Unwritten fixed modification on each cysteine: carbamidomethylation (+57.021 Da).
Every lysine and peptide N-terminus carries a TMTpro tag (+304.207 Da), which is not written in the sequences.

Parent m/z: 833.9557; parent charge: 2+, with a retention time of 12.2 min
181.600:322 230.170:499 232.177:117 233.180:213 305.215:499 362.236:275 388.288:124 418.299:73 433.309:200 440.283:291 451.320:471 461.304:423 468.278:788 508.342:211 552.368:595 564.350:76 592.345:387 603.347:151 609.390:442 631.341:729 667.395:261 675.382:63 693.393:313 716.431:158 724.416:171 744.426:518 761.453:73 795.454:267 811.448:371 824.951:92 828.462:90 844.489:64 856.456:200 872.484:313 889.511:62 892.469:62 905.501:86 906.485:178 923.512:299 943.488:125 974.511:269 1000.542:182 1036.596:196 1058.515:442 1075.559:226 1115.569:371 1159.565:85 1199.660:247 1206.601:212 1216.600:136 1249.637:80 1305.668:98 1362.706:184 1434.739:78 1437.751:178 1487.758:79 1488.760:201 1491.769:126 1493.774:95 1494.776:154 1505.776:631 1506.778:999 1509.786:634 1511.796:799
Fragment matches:
ion	m/z
y1 +K	451.320
y2 +G	508.342
y3 +T	609.390
y4 +D	724.416
y5 +S	811.448
y6 +Y	974.511
y7 +T	1075.559
y8 +M	1206.601
y9 +V	1305.668
b1 +G	362.236
b2 +V	461.304
b3 +M	592.345
b4 +T	693.393
b5 +Y	856.456
b6 +S	943.488
b7 +D	1058.515
b8 +T	1159.565
b4-H2O	675.382
a2	433.309
a3	564.350
a5	828.462
precursor-H2O²⁺	824.951
intact tag	305.215
Best match: GVMTYSDTGK
ID confidence: near certain, 99%
Alternatives: nothing close
PTMs: only the fixed ones
Elemental formula: C60[13C]14H121N13[15N]4O23S
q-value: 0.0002
Protein: ATP-dependent zinc metalloprotease YME1L1 (Yme1l1, O88967)
Location: 641-650
Protein's organism: Mus musculus

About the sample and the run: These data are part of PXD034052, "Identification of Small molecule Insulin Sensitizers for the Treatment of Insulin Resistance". Origin (species): Mus musculus. Sample details: multiplex: pooled TMTpro-16plex channels of mixed experimental conditions. For digestion, trypsin was used. The measurements used Orbitrap Eclipse as the mass spectrometer and HCD for fragmentation.